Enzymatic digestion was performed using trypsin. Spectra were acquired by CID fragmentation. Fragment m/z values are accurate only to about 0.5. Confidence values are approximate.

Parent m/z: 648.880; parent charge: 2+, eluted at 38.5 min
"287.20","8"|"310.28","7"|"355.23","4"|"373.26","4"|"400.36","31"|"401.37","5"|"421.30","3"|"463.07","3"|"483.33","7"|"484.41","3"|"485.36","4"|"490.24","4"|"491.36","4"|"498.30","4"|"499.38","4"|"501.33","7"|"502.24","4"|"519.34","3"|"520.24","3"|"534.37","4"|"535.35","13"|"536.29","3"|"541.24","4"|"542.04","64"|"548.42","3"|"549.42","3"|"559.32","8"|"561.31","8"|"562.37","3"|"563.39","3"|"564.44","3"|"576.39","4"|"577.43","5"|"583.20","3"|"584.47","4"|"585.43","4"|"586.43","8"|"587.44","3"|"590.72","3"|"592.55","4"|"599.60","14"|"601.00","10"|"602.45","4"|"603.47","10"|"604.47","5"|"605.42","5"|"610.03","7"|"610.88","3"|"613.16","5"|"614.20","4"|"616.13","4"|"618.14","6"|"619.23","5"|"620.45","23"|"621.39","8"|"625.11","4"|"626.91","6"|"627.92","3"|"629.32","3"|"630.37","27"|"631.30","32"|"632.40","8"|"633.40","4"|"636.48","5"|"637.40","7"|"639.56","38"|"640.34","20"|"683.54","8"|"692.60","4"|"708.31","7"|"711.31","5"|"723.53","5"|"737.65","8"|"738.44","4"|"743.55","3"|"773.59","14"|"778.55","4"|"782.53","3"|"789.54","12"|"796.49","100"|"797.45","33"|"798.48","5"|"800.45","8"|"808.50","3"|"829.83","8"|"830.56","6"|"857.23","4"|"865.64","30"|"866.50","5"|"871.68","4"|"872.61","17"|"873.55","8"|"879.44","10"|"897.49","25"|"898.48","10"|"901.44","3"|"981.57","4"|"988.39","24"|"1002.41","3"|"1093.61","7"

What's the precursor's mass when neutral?
1295.745 Da, the result of (m/z minus 1.00728) times 2.

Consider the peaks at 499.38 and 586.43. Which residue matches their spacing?
Gap: 87.05 | Match: serine (S) | Residue mass: 87.03

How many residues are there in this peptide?
The peptide has 13 residues.

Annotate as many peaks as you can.
b4-H2O (355.23) | b4 (373.26) | y4 (400.36) | y4 13C (401.37) | b5-H2O (483.33) | y5 (499.38) | b5 (501.33) | y11++ (542.04) | y6 (586.43) | y6 13C (587.44) | y12++ (599.60) | parent-H2O++ (639.56) | y8-H2O (778.55) | y8 (796.49) | y8 13C (797.45) | b9-H2O (879.44) | b9 (897.49) | b9 13C (898.48) | y10 (981.57) | b11 (1093.61)

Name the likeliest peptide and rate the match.
VDTGKPLSVPVGK
Match confidence: 99%

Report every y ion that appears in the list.
y4, y5, y6, y8, y10, y11 and y12.

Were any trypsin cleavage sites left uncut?
Zero missed sites.

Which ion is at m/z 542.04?
m/z 542.04: y11++, the last 11 residues (TGKPLSVPVGK), charge 2+.

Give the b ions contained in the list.
b4, b5, b9 and b11.